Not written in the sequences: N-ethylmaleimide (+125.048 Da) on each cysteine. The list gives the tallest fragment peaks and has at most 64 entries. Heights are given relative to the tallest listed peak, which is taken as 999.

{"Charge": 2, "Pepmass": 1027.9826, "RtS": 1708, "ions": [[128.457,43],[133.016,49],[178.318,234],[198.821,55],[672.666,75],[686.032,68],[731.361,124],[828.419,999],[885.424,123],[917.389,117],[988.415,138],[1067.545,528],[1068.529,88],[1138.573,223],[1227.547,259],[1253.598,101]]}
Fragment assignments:
731.361	y7
828.419	y8
885.424	y19^2+
917.389	b10
988.415	b11
1067.545	y11
1138.573	y12
1227.547	b14
1253.598	y13
Assignment: TPSPSSSSADAPAAPPPSSTSR, fairly high, 90%
Mass error: -2.2 ppm | Share of listed intensity explained: 81% | Bond coverage: 6 of 21 | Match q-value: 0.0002 | Taxon: Rhodotorula toruloides | Order not shown by the fragments: T1-S3, P4-A9, P12-A14, P16-R22

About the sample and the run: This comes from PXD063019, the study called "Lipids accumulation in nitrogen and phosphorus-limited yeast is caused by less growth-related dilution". Species listed for the study: Yarrowia lipolytica and Rhodotorula toruloides. Sample conditions: strain: IFO0880; material: cells; method: label-free data-dependent acquisition, Orbitrap Fusion Lumos. Cleaved with trypsin. MS/MS fragmentation: HCD.